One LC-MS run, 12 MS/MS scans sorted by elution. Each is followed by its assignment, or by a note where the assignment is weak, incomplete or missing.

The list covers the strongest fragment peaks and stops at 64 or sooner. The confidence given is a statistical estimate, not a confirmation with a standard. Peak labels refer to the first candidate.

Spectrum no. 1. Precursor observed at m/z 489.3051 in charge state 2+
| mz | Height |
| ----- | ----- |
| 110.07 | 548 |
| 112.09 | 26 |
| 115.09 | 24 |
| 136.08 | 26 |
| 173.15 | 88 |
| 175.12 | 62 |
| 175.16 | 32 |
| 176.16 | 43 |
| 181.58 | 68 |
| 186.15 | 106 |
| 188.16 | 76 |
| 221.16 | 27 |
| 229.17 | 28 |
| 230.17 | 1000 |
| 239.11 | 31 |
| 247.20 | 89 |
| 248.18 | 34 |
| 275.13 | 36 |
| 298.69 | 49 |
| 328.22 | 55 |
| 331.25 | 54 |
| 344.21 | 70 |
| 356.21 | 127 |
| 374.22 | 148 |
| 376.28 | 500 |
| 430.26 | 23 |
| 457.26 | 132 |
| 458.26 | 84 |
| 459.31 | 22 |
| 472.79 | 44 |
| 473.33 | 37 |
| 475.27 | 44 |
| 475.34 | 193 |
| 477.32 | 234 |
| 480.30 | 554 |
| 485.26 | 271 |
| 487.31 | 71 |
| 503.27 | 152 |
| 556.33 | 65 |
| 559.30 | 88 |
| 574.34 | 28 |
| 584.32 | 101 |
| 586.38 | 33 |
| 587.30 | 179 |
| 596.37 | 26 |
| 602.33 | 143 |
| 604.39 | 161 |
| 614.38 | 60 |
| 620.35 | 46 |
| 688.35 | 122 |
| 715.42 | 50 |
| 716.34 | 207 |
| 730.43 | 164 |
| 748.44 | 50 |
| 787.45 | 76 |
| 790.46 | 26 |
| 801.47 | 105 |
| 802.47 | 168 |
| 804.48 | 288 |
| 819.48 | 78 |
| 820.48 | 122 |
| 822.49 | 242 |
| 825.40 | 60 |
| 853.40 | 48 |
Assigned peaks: nothing assigned
Suggested sequence: no reliable match

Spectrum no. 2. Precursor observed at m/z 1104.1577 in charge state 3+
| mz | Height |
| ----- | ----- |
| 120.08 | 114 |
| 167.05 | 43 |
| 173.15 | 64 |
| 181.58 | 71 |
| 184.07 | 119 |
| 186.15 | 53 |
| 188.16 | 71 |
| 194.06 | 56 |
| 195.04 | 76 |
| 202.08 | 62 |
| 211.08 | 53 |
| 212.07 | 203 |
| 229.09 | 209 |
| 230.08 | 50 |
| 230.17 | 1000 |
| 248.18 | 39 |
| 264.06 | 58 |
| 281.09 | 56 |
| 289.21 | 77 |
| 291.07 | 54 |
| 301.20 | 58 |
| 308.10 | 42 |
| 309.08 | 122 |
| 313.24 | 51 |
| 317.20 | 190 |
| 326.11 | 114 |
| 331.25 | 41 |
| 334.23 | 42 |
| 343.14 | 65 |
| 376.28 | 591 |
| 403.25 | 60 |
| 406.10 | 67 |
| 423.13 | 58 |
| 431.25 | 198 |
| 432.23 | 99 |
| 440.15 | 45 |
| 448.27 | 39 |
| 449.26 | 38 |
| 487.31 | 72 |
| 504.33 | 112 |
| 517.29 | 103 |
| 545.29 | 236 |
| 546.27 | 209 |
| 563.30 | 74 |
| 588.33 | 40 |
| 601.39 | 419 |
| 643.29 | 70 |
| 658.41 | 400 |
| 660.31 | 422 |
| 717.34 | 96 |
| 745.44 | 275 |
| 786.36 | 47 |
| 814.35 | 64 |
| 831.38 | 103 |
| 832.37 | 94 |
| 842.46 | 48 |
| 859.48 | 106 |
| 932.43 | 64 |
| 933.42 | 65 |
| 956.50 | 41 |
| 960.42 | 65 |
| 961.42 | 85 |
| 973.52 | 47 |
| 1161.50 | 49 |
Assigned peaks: nothing assigned
Suggested sequence: unassigned

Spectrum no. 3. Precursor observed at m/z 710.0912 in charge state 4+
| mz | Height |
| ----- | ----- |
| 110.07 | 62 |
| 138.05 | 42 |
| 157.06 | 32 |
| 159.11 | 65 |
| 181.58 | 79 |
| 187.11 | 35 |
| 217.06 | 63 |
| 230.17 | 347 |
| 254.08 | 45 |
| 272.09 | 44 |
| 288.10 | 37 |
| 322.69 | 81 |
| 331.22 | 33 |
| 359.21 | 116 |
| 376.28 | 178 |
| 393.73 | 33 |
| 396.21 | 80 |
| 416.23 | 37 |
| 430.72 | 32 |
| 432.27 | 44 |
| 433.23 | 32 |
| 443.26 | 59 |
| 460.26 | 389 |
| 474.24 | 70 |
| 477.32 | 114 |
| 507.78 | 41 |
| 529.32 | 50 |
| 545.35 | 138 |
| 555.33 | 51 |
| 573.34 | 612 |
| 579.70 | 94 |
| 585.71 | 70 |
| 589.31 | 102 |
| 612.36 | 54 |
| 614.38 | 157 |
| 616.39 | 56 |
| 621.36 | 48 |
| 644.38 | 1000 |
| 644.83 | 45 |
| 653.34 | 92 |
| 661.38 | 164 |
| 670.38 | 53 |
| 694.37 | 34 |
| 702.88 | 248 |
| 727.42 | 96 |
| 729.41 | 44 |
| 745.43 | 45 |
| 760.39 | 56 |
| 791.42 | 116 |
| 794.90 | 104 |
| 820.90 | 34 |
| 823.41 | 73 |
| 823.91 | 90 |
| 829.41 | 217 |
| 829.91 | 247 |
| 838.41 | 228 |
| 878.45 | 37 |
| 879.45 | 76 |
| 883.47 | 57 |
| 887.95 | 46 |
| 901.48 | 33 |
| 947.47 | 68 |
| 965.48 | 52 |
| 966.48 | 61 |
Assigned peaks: 376.28 -> y1 +K[TMT6plex], 477.32 -> y2 +T, 614.38 -> y3 +H, 729.41 -> y4 +D, 443.26 -> y5++ +R, 507.78 -> y6++ +E, 589.31 -> y7++ +Y, 653.34 -> y8++ +Q, 702.88 -> y9++ +V, 760.39 -> y10++ +D, 359.21 -> b1 +[TMT6plex]-E, 460.26 -> b2 +T, 573.34 -> b3 +I, 644.38 -> b4 +A, 791.42 -> b5 +M[Oxidation], 878.45 -> b6 +S, 965.48 -> b7 +S, 644.83 -> y8-NH3++, 794.90 -> y11-H3PO4++, 838.41 -> y12-H3PO4++, 887.95 -> y13-H3PO4++, 555.33 -> b3-H2O, 727.42 -> b5-CH4SO, 901.48 -> b7-CH4SO, 947.47 -> b7-H2O, 331.22 -> a1, 432.27 -> a2, 545.35 -> a3, 616.39 -> a4, 159.11 -> internal SV-CO, 187.11 -> internal SV, 110.07 -> immonium H, 230.17 -> whole tag, 966.48 -> b7 13C
Suggested sequence: [TMT6plex]-ETIAM[Oxidation]SSVSS[Phospho]DVQYERDHTK[TMT6plex]
How sure: 0.85
Competing matches: [TMT6plex]-ETIAM[Oxidation]SSVS[Phospho]SDVQYERDHTK[TMT6plex] (0.10)
Localization is not certain.

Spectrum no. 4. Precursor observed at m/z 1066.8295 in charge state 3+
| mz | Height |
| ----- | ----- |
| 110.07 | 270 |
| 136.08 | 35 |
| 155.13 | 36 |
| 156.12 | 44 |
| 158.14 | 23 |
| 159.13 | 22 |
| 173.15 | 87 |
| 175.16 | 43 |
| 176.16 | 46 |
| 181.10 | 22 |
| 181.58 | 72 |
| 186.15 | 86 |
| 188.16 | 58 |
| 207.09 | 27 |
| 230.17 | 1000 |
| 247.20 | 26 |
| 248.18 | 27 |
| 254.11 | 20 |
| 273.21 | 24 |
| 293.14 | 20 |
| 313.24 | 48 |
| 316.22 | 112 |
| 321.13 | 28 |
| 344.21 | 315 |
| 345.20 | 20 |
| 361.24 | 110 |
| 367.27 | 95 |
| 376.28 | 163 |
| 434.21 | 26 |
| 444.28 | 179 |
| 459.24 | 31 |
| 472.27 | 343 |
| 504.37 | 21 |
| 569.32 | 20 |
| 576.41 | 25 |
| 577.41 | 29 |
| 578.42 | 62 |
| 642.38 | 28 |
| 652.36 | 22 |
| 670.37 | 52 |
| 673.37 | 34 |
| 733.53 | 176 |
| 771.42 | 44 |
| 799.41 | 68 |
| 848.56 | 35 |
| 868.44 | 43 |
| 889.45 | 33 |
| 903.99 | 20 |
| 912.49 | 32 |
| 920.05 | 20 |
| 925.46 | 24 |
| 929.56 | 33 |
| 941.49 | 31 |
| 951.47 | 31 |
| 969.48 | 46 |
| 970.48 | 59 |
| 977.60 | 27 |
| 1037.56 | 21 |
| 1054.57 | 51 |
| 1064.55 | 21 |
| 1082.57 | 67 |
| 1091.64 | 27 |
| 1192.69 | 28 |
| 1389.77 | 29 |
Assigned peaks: nothing assigned
Suggested sequence: unidentified

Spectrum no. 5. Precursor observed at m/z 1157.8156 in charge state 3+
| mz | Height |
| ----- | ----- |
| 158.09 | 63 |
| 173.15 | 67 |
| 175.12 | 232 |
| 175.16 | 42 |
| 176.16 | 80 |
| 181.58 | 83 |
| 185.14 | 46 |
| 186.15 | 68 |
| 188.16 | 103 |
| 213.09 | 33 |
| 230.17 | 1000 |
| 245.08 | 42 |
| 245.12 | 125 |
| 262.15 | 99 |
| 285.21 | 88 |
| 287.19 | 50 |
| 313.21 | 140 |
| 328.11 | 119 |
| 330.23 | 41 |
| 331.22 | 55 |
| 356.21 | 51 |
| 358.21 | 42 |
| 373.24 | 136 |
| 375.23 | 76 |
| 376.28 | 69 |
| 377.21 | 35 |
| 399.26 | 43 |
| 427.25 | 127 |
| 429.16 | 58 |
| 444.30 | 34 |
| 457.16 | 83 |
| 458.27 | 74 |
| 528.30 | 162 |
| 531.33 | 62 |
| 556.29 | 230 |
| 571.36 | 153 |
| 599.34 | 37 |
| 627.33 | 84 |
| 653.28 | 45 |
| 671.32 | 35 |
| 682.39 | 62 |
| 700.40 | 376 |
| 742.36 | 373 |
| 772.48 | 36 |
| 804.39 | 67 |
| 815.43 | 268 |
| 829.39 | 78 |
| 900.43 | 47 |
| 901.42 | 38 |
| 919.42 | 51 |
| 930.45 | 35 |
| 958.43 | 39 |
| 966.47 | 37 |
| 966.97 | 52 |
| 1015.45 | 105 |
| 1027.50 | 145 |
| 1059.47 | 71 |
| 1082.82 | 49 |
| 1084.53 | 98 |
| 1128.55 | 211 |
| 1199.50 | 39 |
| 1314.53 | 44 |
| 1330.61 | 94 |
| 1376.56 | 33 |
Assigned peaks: 175.12 -> y1 +R, 262.15 -> y2 +S, 375.23 -> y3 +I, 377.21 -> b1 +[TMT6plex]-M[Oxidation], 158.09 -> y1-NH3, 245.12 -> y2-NH3, 358.21 -> y3-NH3, 458.27 -> y4-CH4SO, 571.36 -> y5-CH4SO, 700.40 -> y6-CH4SO, 815.43 -> y7-CH4SO, 930.45 -> y8-CH4SO, 1027.50 -> y9-CH4SO, 427.25 -> b2-CH4SO, 556.29 -> b3-CH4SO, 627.33 -> b4-CH4SO, 742.36 -> b5-CH4SO, 829.39 -> b6-CH4SO, 900.43 -> b7-CH4SO, 1015.45 -> b8-CH4SO, 230.17 -> whole tag
Suggested sequence: [TMT6plex]-M[Oxidation]NEADSADSDDEK[TMT6plex]DSDT[Phospho]PDDELM[Oxidation]ISR
How sure: 0.20
Competing matches: [TMT6plex]-M[Oxidation]NEADS[Phospho]ADSDDEK[TMT6plex]DSDTPDDELM[Oxidation]ISR (0.20); [TMT6plex]-M[Oxidation]NEADSADS[Phospho]DDEK[TMT6plex]DSDTPDDELM[Oxidation]ISR (0.10); [TMT6plex]-M[Oxidation]NEADSADSDDEK[TMT6plex]DS[Phospho]DTPDDELM[Oxidation]ISR (0.10); other (0.40)
Localization is not certain.

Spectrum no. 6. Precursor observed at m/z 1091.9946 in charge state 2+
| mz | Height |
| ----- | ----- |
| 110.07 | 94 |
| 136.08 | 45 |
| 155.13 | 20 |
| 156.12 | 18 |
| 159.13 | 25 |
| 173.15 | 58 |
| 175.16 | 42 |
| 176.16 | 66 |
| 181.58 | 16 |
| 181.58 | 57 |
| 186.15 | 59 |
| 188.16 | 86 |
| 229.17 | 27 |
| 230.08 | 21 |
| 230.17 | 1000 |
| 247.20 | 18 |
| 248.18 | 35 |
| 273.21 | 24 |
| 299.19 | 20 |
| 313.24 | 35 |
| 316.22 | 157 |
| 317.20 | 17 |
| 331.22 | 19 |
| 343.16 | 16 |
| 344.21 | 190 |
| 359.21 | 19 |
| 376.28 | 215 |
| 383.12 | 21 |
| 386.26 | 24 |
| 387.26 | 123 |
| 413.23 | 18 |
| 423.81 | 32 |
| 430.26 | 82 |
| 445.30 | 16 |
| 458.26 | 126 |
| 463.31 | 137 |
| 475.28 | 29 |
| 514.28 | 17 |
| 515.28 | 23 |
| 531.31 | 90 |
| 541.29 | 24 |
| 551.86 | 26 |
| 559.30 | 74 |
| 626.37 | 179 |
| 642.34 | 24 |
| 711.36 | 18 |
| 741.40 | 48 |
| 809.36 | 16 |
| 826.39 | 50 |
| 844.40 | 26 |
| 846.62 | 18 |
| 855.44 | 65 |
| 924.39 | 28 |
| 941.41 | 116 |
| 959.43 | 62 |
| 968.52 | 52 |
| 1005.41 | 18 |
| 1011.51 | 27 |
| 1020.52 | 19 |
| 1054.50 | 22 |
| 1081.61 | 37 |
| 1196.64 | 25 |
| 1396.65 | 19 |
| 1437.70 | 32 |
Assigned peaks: nothing assigned
Suggested sequence: no peptide assigned

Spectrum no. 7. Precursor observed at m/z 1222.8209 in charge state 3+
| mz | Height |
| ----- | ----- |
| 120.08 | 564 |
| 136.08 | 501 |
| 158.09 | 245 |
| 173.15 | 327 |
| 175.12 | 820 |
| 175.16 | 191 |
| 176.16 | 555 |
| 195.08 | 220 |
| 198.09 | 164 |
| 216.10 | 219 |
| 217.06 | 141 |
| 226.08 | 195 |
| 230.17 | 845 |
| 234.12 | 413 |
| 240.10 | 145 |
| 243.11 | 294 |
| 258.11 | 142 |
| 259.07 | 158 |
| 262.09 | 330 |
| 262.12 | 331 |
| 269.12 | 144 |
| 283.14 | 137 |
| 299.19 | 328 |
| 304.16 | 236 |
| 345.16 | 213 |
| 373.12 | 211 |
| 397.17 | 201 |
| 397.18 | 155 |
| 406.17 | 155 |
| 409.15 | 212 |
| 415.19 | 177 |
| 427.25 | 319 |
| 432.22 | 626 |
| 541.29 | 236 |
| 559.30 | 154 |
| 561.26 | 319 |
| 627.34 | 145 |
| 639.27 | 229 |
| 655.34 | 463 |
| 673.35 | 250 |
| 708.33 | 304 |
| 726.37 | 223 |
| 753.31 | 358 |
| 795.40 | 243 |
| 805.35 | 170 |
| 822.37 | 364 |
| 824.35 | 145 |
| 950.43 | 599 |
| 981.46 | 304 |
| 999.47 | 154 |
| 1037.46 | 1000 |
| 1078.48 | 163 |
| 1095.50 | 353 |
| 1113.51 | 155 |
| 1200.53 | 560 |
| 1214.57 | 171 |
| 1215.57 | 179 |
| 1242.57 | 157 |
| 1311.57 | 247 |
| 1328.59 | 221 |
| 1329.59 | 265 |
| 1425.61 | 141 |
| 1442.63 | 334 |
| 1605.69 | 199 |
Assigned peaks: 175.12 -> y1 +R, 304.16 -> y2 +E, 432.22 -> y3 +Q, 561.26 -> y4 +E, 708.33 -> y5 +F, 822.37 -> y6 +N, 950.43 -> y8 +GA, 1037.46 -> y9 +S, 1200.53 -> y10 +Y, 1328.59 -> y11 +Q, 1442.63 -> y12 +N, 1605.69 -> y13 +Y, 397.17 -> b1 +[TMT6plex]-S[Phospho], 639.27 -> b3 +QN, 753.31 -> b4 +N, 824.35 -> b5 +A, 158.09 -> y1-NH3, 415.19 -> y3-NH3, 805.35 -> y6-NH3, 1425.61 -> y12-NH3, 427.25 -> b2-H3PO4, 541.29 -> b3-H3PO4, 655.34 -> b4-H3PO4, 726.37 -> b5-H3PO4, 999.47 -> b8-H3PO4, 1113.51 -> b9-H3PO4, 198.09 -> internal ASG-H2O, 216.10 -> internal ASG, 234.12 -> internal NF-CO, 240.10 -> internal EQ-H2O, 243.11 -> internal QN, 258.11 -> internal EQ, 262.09 -> internal M[Oxidation]N, 262.12 -> internal NF, 406.17 -> internal YNQ, 409.15 -> internal M[Oxidation]NF, 120.08 -> immonium F, 136.08 -> immonium Y, 230.17 -> whole tag, 1329.59 -> y11 13C
Suggested sequence: [TMT6plex]-S[Phospho]QNNASGENFS[Phospho]QM[Oxidation]NFYNQYSGANFEQER
How sure: 0.95
Competing matches: nothing close

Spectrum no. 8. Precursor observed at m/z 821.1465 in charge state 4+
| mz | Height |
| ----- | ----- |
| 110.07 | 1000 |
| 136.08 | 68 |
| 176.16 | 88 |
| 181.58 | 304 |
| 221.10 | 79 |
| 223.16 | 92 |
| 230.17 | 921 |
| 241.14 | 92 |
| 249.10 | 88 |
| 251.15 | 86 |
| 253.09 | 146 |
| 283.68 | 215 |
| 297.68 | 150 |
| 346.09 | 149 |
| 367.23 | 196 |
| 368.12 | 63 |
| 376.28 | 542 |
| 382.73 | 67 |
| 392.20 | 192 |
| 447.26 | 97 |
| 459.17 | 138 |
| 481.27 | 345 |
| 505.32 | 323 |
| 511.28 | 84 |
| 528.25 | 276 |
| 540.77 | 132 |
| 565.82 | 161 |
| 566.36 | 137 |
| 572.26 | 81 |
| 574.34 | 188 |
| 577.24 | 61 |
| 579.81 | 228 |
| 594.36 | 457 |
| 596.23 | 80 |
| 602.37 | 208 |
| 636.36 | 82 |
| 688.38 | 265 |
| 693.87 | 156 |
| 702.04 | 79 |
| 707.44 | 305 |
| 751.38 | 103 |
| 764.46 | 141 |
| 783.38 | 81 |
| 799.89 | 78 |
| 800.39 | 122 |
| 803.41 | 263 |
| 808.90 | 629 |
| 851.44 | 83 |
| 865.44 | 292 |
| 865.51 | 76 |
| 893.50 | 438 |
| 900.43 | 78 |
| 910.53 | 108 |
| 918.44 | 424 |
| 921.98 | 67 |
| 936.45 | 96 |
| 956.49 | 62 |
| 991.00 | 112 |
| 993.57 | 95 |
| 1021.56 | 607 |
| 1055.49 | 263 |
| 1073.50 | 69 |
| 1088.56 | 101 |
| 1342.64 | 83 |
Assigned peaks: nothing assigned
Suggested sequence: none found

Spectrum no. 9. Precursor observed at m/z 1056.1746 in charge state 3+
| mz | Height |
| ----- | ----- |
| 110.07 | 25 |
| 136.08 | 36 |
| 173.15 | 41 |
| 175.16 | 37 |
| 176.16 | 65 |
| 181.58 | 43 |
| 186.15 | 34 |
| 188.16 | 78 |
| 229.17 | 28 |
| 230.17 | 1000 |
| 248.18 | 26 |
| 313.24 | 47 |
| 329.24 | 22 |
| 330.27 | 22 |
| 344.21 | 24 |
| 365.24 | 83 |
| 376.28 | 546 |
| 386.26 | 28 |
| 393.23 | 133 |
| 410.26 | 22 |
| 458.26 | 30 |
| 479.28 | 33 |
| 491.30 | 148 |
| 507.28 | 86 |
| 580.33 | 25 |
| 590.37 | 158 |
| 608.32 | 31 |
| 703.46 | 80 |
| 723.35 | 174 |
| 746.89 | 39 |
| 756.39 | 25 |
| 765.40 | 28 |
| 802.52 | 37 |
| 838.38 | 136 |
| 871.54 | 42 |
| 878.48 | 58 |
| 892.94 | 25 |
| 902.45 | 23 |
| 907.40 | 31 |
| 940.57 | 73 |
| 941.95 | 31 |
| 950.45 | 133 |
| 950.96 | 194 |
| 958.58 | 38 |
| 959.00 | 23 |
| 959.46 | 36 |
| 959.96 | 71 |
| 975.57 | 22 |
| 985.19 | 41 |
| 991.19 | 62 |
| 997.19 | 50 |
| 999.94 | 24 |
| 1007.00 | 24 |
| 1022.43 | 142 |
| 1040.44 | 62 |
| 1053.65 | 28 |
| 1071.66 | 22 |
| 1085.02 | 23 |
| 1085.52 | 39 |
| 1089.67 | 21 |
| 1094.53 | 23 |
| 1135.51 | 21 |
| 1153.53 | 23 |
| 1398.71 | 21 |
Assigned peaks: 376.28 -> y1 +K[TMT6plex], 491.30 -> y2 +D, 590.37 -> y3 +V, 703.46 -> y4 +I, 802.52 -> y5 +V, 393.23 -> b1 +[TMT6plex]-Y, 507.28 -> b2 +N, 608.32 -> b3 +T, 723.35 -> b4 +D, 838.38 -> b5 +D, 871.54 -> y6-H3PO4, 958.58 -> y7-H3PO4, 1071.66 -> y8-H3PO4, 959.00 -> y12-NH3++, 907.40 -> b6-H3PO4, 1022.43 -> b7-H3PO4, 1135.51 -> b8-H3PO4, 746.89 -> b9-H3PO4++, 892.94 -> b11-H3PO4++, 950.45 -> b12-H3PO4++, 1007.00 -> b13-H3PO4++, 365.24 -> a1, 479.28 -> a2, 580.33 -> a3, 765.40 -> internal K[TMT6plex]YED, 136.08 -> immonium Y, 230.17 -> whole tag, 950.96 -> b12-H3PO4++ 13C
Suggested sequence: [TMT6plex]-YNTDDS[Phospho]DIK[TMT6plex]YEDISS[Phospho]VIVDK[TMT6plex]
How sure: 0.90
Competing matches: [TMT6plex]-YNTDDS[Phospho]DIK[TMT6plex]YEDIS[Phospho]SVIVDK[TMT6plex] (0.10)
Localization is not certain.

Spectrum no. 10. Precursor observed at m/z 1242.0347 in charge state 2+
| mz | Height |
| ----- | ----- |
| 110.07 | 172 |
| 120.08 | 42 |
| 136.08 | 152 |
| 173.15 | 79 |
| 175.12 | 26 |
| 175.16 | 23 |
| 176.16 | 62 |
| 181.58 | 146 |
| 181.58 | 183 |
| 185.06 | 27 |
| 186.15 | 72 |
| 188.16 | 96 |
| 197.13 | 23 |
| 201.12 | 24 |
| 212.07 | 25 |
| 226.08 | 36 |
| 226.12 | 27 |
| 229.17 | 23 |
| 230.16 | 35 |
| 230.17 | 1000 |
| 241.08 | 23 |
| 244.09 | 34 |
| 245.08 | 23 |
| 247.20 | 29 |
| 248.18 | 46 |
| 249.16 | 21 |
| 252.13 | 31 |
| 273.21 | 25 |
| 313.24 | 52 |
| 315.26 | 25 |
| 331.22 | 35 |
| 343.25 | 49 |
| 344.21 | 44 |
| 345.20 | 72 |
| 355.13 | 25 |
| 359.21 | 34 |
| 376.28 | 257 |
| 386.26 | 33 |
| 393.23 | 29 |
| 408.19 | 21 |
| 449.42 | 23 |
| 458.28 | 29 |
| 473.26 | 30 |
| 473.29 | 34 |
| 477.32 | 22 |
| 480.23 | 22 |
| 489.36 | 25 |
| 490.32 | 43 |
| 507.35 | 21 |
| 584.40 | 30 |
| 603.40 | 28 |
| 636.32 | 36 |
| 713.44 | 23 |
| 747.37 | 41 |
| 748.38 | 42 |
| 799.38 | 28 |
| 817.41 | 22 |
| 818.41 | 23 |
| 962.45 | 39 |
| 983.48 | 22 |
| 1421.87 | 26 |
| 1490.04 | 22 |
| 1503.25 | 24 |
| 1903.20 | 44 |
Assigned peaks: nothing assigned
Suggested sequence: unassigned

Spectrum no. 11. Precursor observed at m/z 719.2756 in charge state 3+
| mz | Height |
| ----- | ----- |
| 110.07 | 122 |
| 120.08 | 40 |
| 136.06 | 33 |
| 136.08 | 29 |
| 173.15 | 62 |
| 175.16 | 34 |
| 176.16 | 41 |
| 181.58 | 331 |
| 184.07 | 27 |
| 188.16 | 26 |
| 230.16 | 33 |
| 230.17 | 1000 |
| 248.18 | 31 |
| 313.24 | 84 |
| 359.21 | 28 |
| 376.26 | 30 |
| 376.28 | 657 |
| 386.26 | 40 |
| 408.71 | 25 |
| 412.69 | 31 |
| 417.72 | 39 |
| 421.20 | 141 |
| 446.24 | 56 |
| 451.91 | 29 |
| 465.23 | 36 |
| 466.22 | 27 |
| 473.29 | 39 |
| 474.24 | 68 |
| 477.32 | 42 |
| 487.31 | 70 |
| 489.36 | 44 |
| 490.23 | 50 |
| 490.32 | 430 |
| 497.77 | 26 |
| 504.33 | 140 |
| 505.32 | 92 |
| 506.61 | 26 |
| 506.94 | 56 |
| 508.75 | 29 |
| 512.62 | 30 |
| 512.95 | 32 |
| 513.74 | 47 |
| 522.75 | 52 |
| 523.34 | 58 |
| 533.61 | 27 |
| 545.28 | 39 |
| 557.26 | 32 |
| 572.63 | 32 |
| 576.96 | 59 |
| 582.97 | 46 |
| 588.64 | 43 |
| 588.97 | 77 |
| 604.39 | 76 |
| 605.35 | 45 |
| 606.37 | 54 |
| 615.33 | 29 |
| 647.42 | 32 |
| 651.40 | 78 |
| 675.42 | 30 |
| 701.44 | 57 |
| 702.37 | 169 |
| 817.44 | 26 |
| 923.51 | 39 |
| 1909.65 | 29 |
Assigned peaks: nothing assigned
Suggested sequence: no reliable match

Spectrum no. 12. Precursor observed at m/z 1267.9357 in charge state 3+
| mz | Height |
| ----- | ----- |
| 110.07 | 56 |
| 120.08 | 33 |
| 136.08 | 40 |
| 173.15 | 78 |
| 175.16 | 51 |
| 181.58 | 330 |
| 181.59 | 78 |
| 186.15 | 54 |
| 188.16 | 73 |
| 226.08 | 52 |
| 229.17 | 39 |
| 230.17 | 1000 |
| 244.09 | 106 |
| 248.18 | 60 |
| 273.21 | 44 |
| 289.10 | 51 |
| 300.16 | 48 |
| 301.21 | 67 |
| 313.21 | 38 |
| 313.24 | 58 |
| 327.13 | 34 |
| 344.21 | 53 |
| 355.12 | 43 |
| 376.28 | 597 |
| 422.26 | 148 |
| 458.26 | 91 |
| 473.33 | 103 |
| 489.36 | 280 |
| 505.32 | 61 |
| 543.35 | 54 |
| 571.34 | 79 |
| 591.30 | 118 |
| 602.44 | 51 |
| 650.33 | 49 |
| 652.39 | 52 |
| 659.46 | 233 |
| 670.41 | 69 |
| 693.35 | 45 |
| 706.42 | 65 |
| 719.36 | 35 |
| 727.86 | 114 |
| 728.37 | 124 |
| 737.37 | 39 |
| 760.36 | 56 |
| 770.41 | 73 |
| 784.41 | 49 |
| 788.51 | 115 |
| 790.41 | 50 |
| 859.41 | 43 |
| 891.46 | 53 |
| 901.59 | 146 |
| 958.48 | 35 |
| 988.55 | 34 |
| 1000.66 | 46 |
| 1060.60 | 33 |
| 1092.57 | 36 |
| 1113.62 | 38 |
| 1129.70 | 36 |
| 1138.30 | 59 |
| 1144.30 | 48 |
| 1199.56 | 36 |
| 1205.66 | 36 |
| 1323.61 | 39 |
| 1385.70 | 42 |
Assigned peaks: 376.28 -> y1 +K[TMT6plex], 489.36 -> y2 +L, 602.44 -> y3 +I, 659.46 -> y4 +G, 788.51 -> y5 +E, 901.59 -> y6 +L, 1000.66 -> y7 +V, 1129.70 -> y8 +E, 300.16 -> internal LEG, 136.08 -> immonium Y, 230.17 -> whole tag
Suggested sequence: [TMT6plex]-M[Oxidation]Y[Phospho]DREVLSNNSIVNET[Phospho]C[Carbamidomethyl]QNEVLEGILK[TMT6plex]
How sure: 0.25
Competing matches: [TMT6plex]-M[Oxidation]Y[Phospho]DREVLSNNS[Phospho]IVNETC[Carbamidomethyl]QNEVLEGILK[TMT6plex] (0.20); [TMT6plex]-M[Oxidation]YDREVLSNNS[Phospho]IVNET[Phospho]C[Carbamidomethyl]QNEVLEGILK[TMT6plex] (0.15); [TMT6plex]-M[Oxidation]YDREVLS[Phospho]NNS[Phospho]IVNETC[Carbamidomethyl]QNEVLEGILK[TMT6plex] (0.10); other (0.30)
Localization is not certain.

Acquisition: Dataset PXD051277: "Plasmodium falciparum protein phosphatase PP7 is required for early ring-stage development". The sample analysed here came from Plasmodium falciparum 3D7. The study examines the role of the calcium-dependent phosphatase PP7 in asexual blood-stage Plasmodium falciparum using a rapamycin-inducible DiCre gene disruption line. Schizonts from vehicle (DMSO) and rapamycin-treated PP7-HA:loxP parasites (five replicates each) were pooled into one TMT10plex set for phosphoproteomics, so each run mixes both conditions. Saponin-lysed schizont pellets, urea lysis, LysC/trypsin digestion, TMT10plex labelling and pooling, SMOAC (TiO2 then Fe-NTA) phosphopeptide enrichment, basic reversed-phase fractionation; Orbitrap Eclipse with HCD MS2 or SPS-MS3 acquisition. Recorded for this sample: strain: 3D7 DiCre PP7-HA:loxP; material: schizonts (saponin-lysed parasite pellet); medium: RPMI 1640 with Albumax II in human erythrocytes; extract: SMOAC phosphopeptide enrichment, basic reversed-phase fractionation; tmt channels: vehicle (DMSO) vs rapamycin-induced PP7 disruption, 5 each; fraction: fraction 4. Proteins were proteolysed with trypsin. Instrument: Orbitrap Eclipse, HCD.